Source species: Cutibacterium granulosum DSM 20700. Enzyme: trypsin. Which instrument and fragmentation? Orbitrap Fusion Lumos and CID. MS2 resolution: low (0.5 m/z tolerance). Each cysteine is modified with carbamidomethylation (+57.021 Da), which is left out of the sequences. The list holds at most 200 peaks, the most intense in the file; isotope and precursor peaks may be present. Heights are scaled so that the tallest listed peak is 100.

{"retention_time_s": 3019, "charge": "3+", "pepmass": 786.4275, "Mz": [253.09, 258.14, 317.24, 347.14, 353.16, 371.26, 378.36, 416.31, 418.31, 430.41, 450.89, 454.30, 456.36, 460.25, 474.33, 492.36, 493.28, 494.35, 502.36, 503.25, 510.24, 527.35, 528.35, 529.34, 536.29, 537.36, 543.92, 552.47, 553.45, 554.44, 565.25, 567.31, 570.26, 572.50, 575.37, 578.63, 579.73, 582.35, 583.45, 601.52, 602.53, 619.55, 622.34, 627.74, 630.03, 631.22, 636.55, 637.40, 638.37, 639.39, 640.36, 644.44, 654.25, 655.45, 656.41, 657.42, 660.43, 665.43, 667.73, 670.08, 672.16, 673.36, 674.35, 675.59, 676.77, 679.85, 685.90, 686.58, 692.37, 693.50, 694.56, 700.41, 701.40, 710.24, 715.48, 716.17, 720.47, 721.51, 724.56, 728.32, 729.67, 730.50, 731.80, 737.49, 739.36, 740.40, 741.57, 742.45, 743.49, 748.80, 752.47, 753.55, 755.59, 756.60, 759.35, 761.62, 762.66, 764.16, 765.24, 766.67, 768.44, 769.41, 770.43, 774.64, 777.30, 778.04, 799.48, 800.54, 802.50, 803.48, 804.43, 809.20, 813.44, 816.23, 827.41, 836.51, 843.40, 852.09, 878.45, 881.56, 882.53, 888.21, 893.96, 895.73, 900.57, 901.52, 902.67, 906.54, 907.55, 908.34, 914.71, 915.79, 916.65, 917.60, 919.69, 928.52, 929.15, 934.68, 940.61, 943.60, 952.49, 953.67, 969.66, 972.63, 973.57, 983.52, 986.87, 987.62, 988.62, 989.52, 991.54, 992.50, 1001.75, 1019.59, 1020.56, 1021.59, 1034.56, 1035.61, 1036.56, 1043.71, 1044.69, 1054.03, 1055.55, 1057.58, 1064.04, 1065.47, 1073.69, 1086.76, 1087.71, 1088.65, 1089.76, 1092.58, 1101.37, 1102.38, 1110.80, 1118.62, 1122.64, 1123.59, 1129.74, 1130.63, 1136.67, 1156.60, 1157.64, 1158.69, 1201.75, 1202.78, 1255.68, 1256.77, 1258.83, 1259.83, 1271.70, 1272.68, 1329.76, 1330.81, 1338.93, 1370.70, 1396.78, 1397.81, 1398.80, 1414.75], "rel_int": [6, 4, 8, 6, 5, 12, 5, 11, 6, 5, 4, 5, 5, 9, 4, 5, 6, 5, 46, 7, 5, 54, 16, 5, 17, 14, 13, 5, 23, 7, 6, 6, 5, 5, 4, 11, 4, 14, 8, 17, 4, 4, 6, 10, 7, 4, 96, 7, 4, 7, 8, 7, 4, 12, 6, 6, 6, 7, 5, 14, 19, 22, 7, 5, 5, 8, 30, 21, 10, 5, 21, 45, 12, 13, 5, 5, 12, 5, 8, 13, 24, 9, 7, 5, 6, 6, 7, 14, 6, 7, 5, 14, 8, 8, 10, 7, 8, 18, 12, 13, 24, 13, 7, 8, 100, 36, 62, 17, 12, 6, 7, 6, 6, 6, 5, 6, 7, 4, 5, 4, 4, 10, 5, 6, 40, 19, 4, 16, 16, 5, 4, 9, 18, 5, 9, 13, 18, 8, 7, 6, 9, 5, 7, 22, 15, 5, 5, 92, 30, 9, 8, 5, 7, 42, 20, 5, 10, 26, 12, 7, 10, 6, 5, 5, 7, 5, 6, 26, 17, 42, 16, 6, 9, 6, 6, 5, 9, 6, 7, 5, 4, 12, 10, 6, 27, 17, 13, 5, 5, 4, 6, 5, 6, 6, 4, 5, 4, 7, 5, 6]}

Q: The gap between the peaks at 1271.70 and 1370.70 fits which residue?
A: The peaks are 99.00 apart, matching valine (V) with residue mass 99.07.

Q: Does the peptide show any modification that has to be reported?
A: Negative.

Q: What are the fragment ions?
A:
y4 430.41
y5 527.35
y6 655.45
y8 799.48
y9 900.57
y10 987.62
y11 1086.76
y11²⁺ 543.92
y12 1201.75
y12²⁺ 601.52
y13²⁺ 670.08
y18²⁺ 928.52
y20²⁺ 1035.61
y21²⁺ 1101.37
b4 502.36
b7 759.35
b8 906.54
b9 1019.59
b10 1156.60
b11 1271.70
b11²⁺ 636.55
b12 1370.70
b12²⁺ 685.90
b13²⁺ 729.67
b13-H2O²⁺ 720.47
y7 or b7-NH3 742.45
b4 isotope 503.25
y5 isotope 528.35
y6 isotope 656.41
y8 isotope 800.54
y9 isotope 901.52
y10 isotope 988.62
b9 isotope 1020.56
y11 isotope 1087.71
b10 isotope 1157.64
y12 isotope 1202.78
b11 isotope 1272.68

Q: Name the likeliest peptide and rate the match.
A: RMVDAVSFLHDVSTGSKPVVGR
P(correct): 0.90

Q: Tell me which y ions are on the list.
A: y4, y5, y6, y8, y9, y10, y11, y12, y13, y18, y20 and y21.